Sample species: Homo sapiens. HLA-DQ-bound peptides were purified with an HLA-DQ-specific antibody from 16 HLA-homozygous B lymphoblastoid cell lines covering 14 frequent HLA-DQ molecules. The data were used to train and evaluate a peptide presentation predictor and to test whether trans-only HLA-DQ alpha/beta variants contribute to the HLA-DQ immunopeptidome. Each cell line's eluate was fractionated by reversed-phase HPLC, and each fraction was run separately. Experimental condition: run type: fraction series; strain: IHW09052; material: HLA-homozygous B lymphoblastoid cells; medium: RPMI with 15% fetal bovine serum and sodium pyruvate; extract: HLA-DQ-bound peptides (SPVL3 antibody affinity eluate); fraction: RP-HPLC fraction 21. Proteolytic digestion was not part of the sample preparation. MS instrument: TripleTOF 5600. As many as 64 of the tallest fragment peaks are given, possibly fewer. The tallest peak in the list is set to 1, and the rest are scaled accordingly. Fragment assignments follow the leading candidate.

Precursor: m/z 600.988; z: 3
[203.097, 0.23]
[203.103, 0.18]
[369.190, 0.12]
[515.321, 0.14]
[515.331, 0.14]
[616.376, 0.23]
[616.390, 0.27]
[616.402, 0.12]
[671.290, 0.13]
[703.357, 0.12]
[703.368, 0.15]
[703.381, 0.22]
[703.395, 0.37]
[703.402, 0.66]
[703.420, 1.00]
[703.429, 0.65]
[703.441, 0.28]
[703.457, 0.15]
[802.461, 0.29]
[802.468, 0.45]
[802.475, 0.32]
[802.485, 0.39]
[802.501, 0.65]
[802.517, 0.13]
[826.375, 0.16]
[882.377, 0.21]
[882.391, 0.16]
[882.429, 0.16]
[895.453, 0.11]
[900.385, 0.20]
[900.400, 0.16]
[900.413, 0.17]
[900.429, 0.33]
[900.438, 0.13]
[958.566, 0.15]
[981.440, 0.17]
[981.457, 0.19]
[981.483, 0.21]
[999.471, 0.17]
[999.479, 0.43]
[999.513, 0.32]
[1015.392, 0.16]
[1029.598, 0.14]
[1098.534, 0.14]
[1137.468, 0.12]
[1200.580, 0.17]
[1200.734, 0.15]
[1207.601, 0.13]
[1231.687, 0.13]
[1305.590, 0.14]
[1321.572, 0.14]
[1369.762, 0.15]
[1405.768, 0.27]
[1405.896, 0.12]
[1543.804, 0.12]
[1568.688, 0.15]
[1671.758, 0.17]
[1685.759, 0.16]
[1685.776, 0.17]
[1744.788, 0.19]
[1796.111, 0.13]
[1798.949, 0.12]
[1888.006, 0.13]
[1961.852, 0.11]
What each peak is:
* 515.331 = y4
* 616.376 = y5 +T
* 703.402 = y6 +S
* 802.475 = y7 +V
* 958.566 = y9 +GV
* 1029.598 = y10 +A
* 671.290 = b6
* 900.400 = b9 +TAG
* 999.471 = b10 +V
* 1098.534 = b11 +V
* 882.391 = b9-H2O
* 981.457 = b10-H2O
Match: LNGQEETAGVVSTNLIR
Probability: 99%
Modified residues: none | Molecular formula: C75H129N23O28 | Theoretical neutral mass: 1799.9377 Da | Bond coverage: 8 of 16 | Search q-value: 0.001 | Source protein: HLA class II histocompatibility antigen, DP beta 1 chain (HLA-DPB1, P04440) | Position in protein: 160-176 | Taxon: Homo sapiens